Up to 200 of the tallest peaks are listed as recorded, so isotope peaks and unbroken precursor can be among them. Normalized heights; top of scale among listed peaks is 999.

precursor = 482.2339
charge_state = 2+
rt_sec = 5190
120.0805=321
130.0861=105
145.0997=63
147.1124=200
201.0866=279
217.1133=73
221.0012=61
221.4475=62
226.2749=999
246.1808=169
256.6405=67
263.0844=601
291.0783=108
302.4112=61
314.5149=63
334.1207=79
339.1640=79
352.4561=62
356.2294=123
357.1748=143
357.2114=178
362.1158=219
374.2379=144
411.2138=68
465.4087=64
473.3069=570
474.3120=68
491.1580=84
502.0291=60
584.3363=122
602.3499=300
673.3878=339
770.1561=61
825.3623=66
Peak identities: 147.1124 y1, 246.1808 y2, 374.2379 y3, 473.3069 y4, 602.3499 y5, 673.3878 y6, 291.0783 b2, 362.1158 b3, 491.1580 b4, 130.0861 y1-NH3, 356.2294 y3-H2O, 357.2114 y3-NH3, 584.3363 y5-H2O, 263.0844 a2, 334.1207 a3, 201.0866 int(AE), 339.1640 int(EVQ-H2O), 357.1748 int(EVQ), 120.0805 Imm-F, 474.3120 y4 13C
Peptide call: C[Pyro-carbamidomethyl]FAEVQVK
Estimated probability: 75%
Neutral mass: 962.453 Da

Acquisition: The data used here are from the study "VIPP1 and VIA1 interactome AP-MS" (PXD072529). Species in the dataset: Synechocystis sp. PCC 6803 and Chlamydomonas reinhardtii. Recorded for this sample: extract: co-immunoprecipitation eluate, in-gel trypsin digest. Enzyme used for proteolysis: trypsin. Which fragmentation method? HCD.